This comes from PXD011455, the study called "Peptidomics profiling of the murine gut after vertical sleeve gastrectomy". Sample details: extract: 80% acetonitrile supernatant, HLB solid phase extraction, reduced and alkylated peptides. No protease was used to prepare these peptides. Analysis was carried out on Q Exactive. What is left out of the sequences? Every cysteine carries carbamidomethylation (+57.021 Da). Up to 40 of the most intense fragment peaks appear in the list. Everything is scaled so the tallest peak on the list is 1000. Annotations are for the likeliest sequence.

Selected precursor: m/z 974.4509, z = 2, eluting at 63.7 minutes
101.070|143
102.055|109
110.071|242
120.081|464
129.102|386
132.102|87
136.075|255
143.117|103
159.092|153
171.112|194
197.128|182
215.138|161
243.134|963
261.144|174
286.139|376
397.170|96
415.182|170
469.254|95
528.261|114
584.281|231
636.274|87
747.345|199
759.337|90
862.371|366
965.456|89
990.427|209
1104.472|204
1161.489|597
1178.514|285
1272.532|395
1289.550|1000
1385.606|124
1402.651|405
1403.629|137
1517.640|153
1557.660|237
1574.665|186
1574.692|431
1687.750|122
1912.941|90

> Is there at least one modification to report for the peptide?
No, there is none to report.

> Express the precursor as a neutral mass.
It comes to 1946.887 Da, via (m/z − 1.00728) × 2.

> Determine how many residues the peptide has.
Residues: 17.

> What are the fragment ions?
132.102 → y1 +L
261.144 → y2 +E
469.254 → b4
584.281 → b5 +D
747.345 → b6 +Y
862.371 → b7 +D
990.427 → b8 +Q
1104.472 → b9 +N
1161.489 → b10 +G
1289.550 → b11 +Q
759.337 → b13(2+) +LD
1574.692 → b14 +G
243.134 → y2-H2O
528.261 → y5-H2O
1272.532 → b11-NH3
636.274 → b11-H2O(2+)
1385.606 → b12-NH3
1557.660 → b14-NH3
965.456 → parent-H2O(2+)
143.117 → internal GL-CO
171.112 → internal GL
286.139 → internal LDG
415.182 → internal DGLE
101.070 → imm Q
102.055 → imm E
110.071 → imm H
120.081 → imm F
136.075 → imm Y

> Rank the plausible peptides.
1. FALHDYDQNGQLDGLEL (prob. 90%)

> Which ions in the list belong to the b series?
b4, b5, b6, b7, b8, b9, b10, b11, b13 and b14.

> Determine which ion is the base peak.
It is b11 at m/z 1289.550: the first 11 residues (FALHDYDQNGQ), charge 1+.

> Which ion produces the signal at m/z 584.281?
Ion: b5. m/z: 584.281. Corresponds to the first 5 residues (FALHD), charge 1+.